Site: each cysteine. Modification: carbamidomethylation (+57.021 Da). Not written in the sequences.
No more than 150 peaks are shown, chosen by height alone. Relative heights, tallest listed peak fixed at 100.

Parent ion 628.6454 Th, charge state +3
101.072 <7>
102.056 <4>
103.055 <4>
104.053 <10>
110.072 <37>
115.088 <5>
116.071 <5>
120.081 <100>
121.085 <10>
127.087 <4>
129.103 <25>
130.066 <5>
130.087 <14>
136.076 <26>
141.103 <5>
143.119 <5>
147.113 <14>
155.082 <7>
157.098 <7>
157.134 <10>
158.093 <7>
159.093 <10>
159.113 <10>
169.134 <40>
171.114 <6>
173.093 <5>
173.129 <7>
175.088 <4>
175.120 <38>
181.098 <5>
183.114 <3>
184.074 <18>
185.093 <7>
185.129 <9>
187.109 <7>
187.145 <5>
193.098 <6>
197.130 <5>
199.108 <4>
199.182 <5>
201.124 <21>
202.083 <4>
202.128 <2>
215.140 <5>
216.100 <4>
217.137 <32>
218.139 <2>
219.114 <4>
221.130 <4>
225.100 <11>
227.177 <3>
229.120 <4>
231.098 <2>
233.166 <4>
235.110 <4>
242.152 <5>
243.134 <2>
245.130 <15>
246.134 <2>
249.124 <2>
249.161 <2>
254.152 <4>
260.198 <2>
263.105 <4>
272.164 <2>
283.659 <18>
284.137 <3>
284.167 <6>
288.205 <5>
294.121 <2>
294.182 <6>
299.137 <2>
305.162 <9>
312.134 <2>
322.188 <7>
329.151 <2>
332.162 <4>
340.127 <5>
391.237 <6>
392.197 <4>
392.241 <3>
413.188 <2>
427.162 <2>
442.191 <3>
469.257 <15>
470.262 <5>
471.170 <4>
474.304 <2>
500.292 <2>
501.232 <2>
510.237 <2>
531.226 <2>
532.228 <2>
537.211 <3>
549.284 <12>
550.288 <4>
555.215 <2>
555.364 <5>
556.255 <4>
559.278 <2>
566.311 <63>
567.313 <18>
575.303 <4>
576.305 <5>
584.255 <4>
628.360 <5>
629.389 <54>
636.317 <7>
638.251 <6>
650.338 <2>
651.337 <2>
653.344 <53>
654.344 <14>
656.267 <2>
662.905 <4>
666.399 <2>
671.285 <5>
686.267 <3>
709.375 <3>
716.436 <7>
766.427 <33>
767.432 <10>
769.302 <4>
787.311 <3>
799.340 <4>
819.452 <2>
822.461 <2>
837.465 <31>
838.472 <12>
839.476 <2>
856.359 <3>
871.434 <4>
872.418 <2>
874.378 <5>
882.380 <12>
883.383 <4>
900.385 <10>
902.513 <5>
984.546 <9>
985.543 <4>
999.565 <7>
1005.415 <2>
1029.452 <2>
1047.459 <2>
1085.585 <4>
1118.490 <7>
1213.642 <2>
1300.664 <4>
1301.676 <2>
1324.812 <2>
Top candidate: LMDSHSQTFALSPFFR
Posterior probability: 0.99
Modifications: none
Calculated monoisotopic mass: 1882.9036 Da
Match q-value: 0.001
Protein match: 1-phosphatidylinositol 4-kinase (stt4, Q7SCR6)
Protein positions: 106-121
Peptide ends: one end was not made by the enzyme
Residues the ladder does not order: L1-M2, D3-H5
Marked peaks: 101.072 is imm. Q, 104.053 is imm. M, 110.072 is imm. H, 120.081 is imm. F, 121.085 is imm. F iso1, 157.098 is internal-SP-CO, 157.134 is internal-AL-CO, 158.093 is y1-NH3, 173.129 is internal-LS-CO, 175.120 is y1, 183.114 is internal-LS-H2O, 185.093 is internal-SP, 185.129 is internal-AL, 201.124 is internal-LS, 202.128 is internal-LS iso1, 216.100 is internal-SQ, 217.137 is a2, 218.139 is a2 iso1, 219.114 is internal-FA, 221.130 is internal-TF-CO, 225.100 is internal-SH, 245.130 is b2, 246.134 is b2 iso1, 249.124 is internal-TF, 254.152 is internal-ALS-H2O, 272.164 is internal-ALS, 283.659 is y4++, 294.121 is internal-SHS-H2O, 305.162 is y2-NH3, 312.134 is internal-SHS, 322.188 is y2, 332.162 is a3, 340.127 is internal-DSH, 392.197 is internal-PFF, 427.162 is internal-DSHS, 442.191 is b8-NH3++, 469.257 is y3, 470.262 is y3 iso1, 471.170 is internal-MDSH, 549.284 is y4-NH3, 550.288 is y4-NH3 iso1, 556.255 is a5, 566.311 is y4, 567.313 is y4 iso1, 584.255 is b5, 636.317 is y5-NH3, 653.344 is y5, 654.344 is y5 iso1, 671.285 is b6, 766.427 is y6, 767.432 is y6 iso1, 799.340 is b7, 819.452 is y7-H2O, 837.465 is y7, 838.472 is y7 iso1, 839.476 is y7 iso2, 882.380 is b8-H2O, 883.383 is b8-H2O iso1, 900.385 is b8, 984.546 is y8, 985.543 is y8 iso1, 1029.452 is b9-H2O, 1047.459 is b9, 1085.585 is y9, 1118.490 is b10, 1213.642 is y10, 1300.664 is y11, 1301.676 is y11 iso1

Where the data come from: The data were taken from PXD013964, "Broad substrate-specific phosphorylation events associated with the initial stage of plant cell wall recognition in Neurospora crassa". Source species: Neurospora crassa. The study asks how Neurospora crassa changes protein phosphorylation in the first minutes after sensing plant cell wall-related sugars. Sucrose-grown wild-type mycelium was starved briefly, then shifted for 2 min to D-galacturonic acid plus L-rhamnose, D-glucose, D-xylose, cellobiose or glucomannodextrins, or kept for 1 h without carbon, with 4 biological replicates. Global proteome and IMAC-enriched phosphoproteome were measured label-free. Proteins were proteolysed with trypsin. The mass spectrometer was Q Exactive.